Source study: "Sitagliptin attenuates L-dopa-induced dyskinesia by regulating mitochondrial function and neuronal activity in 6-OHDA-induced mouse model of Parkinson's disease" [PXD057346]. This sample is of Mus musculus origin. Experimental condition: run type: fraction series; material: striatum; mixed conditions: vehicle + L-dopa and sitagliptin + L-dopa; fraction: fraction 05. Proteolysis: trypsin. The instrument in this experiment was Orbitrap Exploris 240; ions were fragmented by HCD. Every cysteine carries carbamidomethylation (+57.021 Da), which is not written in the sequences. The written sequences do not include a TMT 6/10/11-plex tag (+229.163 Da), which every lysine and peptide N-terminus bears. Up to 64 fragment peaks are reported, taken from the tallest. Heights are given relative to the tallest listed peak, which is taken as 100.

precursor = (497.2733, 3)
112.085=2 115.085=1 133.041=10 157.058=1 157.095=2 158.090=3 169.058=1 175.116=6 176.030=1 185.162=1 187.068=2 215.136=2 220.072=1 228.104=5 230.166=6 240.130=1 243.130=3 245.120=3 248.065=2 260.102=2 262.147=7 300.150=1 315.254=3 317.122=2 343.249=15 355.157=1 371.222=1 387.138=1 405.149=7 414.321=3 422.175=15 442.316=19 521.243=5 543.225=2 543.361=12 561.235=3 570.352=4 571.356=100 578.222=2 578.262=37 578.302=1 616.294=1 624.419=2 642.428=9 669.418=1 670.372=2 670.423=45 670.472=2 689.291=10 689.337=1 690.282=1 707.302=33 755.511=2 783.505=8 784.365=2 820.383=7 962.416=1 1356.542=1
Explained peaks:
b(3): 571.356
b(4): 670.423
y(5): 578.262
y(6): 707.302
b(2): 442.316
b(1): 343.249
y(3): 422.175
a(3): 543.361
imm C(cam): 133.041
y(6)-H2O: 689.291
a(4): 642.428
b(5): 783.505
y(2): 262.147
y(7): 820.383
y(3)-NH3: 405.149
y(1): 175.116
whole tag: 230.166
y(4): 521.243
a(1): 315.254
y(2)-NH3: 245.120
y(1)-NH3: 158.090
y(5)-NH3: 561.235
LE internal: 243.130
a(2): 414.321
CS internal: 248.065
LE-CO internal: 215.136
a(5): 755.511
VC internal: 260.102
GVC internal: 317.122
GV internal: 157.095
imm R-NH3: 112.085
EG internal: 187.068
CS-CO internal: 220.072
y(6)-NH3: 690.282
LEG internal: 300.150
EG-H2O internal: 169.058
Proposed peptide: LVEVLEGVCSR
Posterior probability: 0.99
Mods: only the fixed ones | Theoretical neutral mass: 1488.8173 Da | Intensity explained: 91% | Backbone bonds with an ion: 10 of 10 | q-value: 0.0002 | From protein: Protein disulfide isomerase Creld1 (Creld1, Q91XD7) | Organism: Mus musculus | Observed mass: 1488.798 Da